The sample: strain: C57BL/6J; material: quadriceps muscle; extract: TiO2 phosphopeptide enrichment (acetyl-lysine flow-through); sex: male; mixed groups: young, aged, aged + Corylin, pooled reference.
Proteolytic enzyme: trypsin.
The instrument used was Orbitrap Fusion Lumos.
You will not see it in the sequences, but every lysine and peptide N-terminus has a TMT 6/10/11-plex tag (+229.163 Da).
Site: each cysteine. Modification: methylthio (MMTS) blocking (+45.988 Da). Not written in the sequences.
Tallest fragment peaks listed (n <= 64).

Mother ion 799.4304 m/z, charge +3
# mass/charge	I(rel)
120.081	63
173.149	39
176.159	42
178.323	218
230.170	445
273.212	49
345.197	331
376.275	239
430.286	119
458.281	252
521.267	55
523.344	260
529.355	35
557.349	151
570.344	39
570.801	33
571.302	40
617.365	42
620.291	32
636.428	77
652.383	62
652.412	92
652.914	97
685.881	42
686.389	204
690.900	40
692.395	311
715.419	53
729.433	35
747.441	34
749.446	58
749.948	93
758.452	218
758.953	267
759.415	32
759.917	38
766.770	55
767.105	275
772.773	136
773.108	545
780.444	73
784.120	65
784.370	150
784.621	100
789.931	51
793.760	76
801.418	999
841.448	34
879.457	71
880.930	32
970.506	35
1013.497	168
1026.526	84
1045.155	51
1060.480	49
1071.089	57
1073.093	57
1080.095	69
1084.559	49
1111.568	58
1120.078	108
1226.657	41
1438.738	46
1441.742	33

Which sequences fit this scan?
DIVEDPDKFY[+79.9663]IFK (high)

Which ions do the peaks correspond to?
b_5+	801.418
tag ion	230.170
b_1+	345.197
y_6++	692.395
y_2+	523.344
b_2+	458.281
y_1+	376.275
b_4+	686.389
b_7+	1013.497
b_3+	557.349
a_2+	430.286
y_5+	1026.526
y_3+	636.428
precursor-NH3+++	793.760
y_4+	879.457
Imm-F	120.081
precursor-H3PO4+++	766.770
b_8++	685.881
PDK internal	570.344
b_9++ iso1	759.917
a_3+	529.355
b_9++	759.415
b_10++	880.930